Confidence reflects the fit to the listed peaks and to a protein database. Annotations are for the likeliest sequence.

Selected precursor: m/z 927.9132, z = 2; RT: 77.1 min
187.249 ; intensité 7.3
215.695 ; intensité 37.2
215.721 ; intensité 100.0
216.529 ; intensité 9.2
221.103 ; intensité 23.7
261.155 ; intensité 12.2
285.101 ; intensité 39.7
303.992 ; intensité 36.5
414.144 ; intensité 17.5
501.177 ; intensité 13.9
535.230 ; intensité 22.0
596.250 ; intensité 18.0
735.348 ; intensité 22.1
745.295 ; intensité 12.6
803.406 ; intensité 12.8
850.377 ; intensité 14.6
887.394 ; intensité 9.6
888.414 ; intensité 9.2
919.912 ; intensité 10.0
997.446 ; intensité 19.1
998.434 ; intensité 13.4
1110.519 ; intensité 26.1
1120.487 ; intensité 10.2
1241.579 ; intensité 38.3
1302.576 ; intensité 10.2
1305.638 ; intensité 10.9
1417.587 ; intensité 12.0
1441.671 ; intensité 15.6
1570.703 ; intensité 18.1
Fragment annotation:
b_2-CH4SO: 221.103
y_2: 261.155
b_2: 285.101
b_3: 414.144
b_4: 501.177
y_4: 535.230
b_5-H2O: 596.250
y_6: 735.348
b_6: 745.295
y_7: 850.377
y_8: 997.446
y_9: 1110.519
b_9: 1120.487
y_10: 1241.579
b_11-H2O: 1302.576
y_12: 1441.671
y_13: 1570.703
Match: M[Oxidation]HESLMLFDSIC[Carbamidomethyl]NNK
Estimated probability: 99%
Other possibilities: none
Modified residues: oxidation on M1 and carbamidomethylation on C12 | Error: +0.4 ppm | Source protein: Guanine nucleotide-binding protein G(o) subunit alpha (GNAO1, P08239) | Location: 244-258 | Organism: Bos taurus | Precursor neutral mass: 1853.812 Da | Order taken from the database: M1-H2, S10-I11, C12-N13, N14-K15

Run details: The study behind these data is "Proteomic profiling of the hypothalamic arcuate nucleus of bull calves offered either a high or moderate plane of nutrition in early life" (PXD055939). The biological material was derived from Bos taurus. Sample conditions: material: hypothalamic arcuate nucleus. Cleavage enzyme: trypsin. Fragment spectra were generated by HCD and measured on Q Exactive HF.